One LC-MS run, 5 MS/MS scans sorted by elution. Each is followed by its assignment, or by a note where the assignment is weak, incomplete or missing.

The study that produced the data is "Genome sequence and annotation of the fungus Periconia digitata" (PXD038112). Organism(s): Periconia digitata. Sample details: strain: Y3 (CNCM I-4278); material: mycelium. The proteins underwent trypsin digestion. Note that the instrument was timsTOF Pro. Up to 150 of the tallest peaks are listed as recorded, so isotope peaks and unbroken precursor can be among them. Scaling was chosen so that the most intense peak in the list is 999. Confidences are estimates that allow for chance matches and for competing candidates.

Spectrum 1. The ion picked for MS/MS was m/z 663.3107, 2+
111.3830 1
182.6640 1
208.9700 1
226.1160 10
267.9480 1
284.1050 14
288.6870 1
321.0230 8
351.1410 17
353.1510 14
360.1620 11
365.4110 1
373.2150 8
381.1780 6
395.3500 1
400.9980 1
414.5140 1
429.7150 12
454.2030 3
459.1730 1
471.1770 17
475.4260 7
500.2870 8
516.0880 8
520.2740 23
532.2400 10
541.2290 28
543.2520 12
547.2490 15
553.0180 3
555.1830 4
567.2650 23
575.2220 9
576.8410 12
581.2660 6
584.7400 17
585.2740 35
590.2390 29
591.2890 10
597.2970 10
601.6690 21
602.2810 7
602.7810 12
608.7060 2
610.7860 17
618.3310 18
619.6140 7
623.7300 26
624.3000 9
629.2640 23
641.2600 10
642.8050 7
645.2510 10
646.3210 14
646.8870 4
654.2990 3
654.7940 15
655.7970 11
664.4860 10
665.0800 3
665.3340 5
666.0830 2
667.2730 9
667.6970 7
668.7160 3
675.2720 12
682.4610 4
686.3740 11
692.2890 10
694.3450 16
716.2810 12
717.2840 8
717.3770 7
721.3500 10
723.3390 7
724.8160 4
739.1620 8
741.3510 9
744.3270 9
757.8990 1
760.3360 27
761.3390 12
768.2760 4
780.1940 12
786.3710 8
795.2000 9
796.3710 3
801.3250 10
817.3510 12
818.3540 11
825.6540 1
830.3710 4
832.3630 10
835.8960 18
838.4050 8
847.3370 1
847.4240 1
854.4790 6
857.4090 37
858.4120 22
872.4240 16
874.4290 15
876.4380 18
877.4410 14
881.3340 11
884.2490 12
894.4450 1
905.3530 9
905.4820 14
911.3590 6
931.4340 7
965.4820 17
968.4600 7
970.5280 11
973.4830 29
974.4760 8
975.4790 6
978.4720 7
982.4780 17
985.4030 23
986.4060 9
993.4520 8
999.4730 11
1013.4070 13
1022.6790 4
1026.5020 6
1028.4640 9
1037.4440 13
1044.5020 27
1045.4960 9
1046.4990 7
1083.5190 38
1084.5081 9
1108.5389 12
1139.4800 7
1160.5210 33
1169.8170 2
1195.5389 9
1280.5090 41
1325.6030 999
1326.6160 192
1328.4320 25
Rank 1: SGHATSSLPQHGF
How sure: probable
Molecular formula: C57H84N18O19
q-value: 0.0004
Organism: Periconia digitata
Termini: one end was not made by the enzyme
Order taken from the database: S1-G2, S7-L8, H11-G12
Explained peaks: y5 at 585.2740 | b12 at 1160.5210 | y9 at 973.4830 | b6 at 541.2290 | y10 at 1044.5020 | y12-H2O++ at 610.7860 | y8 at 872.4240 | parent-NH3++ at 654.7940 | b4 at 353.1510 | b11-H2O++ at 543.2520 | y3 at 360.1620 | y11++ at 591.2890 | y10 isotope at 1045.4960 | b8 at 741.3510 | b9 at 838.4050 | y10 2nd isotope at 1046.4990 | b8-H2O at 723.3390 | y10-H2O at 1026.5020 | parent-H2O++ at 654.2990 | b5 at 454.2030

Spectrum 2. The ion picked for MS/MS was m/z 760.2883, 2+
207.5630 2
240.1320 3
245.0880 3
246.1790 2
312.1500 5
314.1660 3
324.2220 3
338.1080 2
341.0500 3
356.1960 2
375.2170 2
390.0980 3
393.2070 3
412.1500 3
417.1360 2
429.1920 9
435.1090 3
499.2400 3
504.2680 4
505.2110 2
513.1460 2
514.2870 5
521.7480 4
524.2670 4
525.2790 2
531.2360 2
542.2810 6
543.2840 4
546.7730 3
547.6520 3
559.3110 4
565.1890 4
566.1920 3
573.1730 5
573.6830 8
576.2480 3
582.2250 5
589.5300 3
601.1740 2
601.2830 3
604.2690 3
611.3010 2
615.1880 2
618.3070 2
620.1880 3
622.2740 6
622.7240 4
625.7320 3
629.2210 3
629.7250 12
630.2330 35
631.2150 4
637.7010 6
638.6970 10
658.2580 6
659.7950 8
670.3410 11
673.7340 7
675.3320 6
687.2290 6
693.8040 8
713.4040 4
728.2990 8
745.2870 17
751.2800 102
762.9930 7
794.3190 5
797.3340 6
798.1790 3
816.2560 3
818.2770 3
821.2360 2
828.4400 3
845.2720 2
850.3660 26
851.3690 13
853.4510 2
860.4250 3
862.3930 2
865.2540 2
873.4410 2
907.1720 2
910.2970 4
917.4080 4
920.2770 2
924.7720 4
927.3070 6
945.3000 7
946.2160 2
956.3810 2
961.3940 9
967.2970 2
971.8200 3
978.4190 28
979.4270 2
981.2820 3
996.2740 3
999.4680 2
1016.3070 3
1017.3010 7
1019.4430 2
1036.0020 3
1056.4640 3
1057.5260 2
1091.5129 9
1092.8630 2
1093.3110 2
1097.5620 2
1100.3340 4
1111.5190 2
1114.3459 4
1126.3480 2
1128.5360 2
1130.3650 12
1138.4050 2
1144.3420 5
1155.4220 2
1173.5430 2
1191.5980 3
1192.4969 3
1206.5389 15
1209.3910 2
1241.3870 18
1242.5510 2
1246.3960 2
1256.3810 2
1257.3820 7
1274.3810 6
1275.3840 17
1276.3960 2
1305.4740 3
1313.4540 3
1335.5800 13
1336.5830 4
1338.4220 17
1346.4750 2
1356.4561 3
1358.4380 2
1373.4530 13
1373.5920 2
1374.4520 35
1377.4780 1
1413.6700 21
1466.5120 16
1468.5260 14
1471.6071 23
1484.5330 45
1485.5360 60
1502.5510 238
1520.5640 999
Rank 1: FNGAWESGNEEVK + an iron(III) ion in place of three protons (+52.911 Da) (site open)
How sure: possible
Explained peaks: parent-H2O++ at 751.2800 | b12 at 1373.4530 | y11++ at 629.7250 | b11-NH3 at 1257.3820 | b11 at 1274.3810 | y8-NH3 at 927.3070 | y6 at 675.3320 | y4 at 504.2680 | b12-NH3 at 1356.4561 | b9 at 1016.3070 | y5-NH3 at 601.2830 | b5 at 576.2480 | b2-NH3 at 245.0880 | y5 at 618.3070 | y3 at 375.2170 | y2 at 246.1790 | a11 at 1246.3960 | b11-H2O at 1256.3810

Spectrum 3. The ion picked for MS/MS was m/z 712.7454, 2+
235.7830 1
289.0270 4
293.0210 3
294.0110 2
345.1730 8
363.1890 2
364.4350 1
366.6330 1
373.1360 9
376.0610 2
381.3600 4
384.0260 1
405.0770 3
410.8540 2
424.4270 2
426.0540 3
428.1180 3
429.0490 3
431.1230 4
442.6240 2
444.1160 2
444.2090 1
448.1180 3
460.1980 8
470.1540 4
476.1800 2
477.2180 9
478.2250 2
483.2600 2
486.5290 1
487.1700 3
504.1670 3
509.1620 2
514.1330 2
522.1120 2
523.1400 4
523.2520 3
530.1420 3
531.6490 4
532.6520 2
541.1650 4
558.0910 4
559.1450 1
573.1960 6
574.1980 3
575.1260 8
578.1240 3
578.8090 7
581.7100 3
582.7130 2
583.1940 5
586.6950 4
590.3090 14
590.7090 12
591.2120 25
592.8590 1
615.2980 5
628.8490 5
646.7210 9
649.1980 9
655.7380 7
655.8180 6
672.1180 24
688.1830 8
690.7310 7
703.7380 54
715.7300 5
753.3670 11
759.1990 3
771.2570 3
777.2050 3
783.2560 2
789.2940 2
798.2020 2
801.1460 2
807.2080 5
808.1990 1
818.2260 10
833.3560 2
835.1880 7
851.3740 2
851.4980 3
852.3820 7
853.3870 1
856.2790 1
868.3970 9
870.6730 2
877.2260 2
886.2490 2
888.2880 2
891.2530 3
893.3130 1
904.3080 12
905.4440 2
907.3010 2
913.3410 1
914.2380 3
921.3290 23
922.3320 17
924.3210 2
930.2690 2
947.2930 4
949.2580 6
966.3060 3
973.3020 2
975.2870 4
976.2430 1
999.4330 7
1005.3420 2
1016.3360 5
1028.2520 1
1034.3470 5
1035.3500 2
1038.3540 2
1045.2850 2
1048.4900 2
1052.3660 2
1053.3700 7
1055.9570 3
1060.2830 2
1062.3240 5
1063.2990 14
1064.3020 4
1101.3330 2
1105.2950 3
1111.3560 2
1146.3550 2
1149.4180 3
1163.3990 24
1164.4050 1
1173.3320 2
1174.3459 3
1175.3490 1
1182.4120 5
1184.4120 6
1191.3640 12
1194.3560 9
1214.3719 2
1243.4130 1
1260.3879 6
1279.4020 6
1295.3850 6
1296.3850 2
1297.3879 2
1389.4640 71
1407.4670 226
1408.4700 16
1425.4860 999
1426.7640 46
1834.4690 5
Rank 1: DEQMDYLNESK with an iron(III) ion in place of three protons (+52.911 Da); the site is not settled
How sure: possible
Explained peaks: parent-H2O++ at 703.7380 | y9-NH3 at 1163.3990 | b5 at 672.1180 | y7 at 921.3290 | y7 isotope at 922.3320 | y5 at 590.3090 | b9 at 1191.3640 | y7-NH3 at 904.3080 | y9++ at 590.7090 | y6 at 753.3670 | y10-NH3++ at 646.7210 | b3 at 373.1360 | y3-H2O at 345.1730 | y4-NH3 at 460.1980 | b6 at 835.1880 | b10-H2O at 1260.3879 | b8 at 1062.3240 | y8-H2O at 1034.3470 | b4 at 504.1670 | y9-H2O++ at 581.7100 | b7-H2O at 930.2690 | b8-NH3 at 1045.2850 | y3 at 363.1890 | y8-H2O isotope at 1035.3500 | y8 at 1052.3660 | a4 at 476.1800 | b9-H2O at 1173.3320 | y9-NH3 isotope at 1164.4050

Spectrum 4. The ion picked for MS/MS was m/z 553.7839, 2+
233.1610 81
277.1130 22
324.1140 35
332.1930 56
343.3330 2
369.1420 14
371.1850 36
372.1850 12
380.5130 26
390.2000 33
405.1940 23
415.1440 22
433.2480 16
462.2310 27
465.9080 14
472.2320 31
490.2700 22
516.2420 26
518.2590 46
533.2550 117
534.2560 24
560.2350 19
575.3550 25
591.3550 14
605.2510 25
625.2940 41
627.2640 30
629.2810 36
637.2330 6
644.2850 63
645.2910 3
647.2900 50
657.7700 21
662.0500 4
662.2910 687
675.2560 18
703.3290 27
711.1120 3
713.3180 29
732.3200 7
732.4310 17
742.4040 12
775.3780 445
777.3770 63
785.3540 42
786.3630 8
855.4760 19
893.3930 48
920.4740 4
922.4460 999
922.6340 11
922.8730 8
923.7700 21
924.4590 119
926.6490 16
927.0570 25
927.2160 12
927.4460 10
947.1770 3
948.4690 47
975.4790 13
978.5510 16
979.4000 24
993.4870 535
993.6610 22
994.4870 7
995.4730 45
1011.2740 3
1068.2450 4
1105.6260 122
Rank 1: LAFIEQEEK
How sure: confident
Molecular formula: C50H79N11O17
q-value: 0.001
Organism: Periconia digitata
Termini: one end was not made by the enzyme
Order taken from the database: E7-K9
Explained peaks: y7 at 922.4460 | y5 at 662.2910 | y8 at 993.4870 | y6 at 775.3780 | y4 at 533.2550 | y5-H2O at 644.2850 | b3 at 332.1930 | int(FIEQ) at 518.2590 | int(FIE) at 390.2000 | y4 isotope at 534.2560 | y3 at 405.1940 | y8-H2O at 975.4790 | y8 isotope at 994.4870 | y5-H2O isotope at 645.2910

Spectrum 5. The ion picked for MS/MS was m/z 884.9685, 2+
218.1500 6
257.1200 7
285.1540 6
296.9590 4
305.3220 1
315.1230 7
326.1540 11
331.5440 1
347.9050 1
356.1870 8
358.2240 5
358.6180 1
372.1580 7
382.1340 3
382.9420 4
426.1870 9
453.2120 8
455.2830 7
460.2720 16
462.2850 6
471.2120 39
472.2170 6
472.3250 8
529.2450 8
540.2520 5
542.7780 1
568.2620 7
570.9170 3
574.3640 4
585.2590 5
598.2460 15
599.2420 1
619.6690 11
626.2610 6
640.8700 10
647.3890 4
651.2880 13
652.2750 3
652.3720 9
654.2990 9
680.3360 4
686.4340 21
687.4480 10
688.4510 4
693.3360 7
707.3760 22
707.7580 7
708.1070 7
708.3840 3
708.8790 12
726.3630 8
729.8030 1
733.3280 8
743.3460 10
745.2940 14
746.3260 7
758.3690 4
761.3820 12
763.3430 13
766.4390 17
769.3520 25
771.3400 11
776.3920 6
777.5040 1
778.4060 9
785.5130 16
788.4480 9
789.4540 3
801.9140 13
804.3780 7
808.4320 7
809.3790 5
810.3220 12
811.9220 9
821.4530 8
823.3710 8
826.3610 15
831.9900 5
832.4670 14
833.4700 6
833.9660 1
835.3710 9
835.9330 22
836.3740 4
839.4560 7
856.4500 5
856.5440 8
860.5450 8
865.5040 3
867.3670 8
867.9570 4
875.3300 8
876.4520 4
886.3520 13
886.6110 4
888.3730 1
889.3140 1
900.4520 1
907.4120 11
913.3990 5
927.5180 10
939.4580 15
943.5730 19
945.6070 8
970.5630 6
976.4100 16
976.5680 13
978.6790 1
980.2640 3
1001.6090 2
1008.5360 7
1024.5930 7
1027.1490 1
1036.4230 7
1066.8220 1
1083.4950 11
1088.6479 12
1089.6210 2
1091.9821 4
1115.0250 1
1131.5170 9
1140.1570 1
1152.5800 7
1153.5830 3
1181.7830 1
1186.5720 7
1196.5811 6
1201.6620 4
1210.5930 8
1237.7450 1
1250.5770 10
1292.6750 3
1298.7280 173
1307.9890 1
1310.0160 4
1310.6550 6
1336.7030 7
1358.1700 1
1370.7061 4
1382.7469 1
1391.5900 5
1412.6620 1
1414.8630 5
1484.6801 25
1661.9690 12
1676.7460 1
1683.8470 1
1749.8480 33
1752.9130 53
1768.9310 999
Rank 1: VGGAADPNSGSAVLIELAK
How sure: probable
Molecular formula: C76H129N21O27
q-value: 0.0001
Organism: Periconia digitata
Termini: one end was not made by the enzyme
Order taken from the database: V1-G3, N8-S9, E16-L17, A18-K19
Explained peaks: parent at 1768.9310 | y13 at 1298.7280 | b6 at 471.2120 | b9 at 769.3520 | y14++ at 707.3760 | y6 at 686.4340 | y9 at 943.5730 | y7 at 785.5130 | y4 at 460.2720 | b10 at 826.3610 | b13 at 1083.4950 | y13-H2O++ at 640.8700 | y16++ at 778.4060 | b5 at 356.1870 | y8 at 856.5440 | b6-H2O at 453.2120 | int(GGAA) at 257.1200 | int(VLIE) at 455.2830 | b7 at 568.2620 | y2 at 218.1500 | b6 isotope at 472.2170 | b14 at 1196.5811 | b4 at 285.1540 | b11 at 913.3990 | y12 at 1201.6620 | parent-NH3++ at 876.4520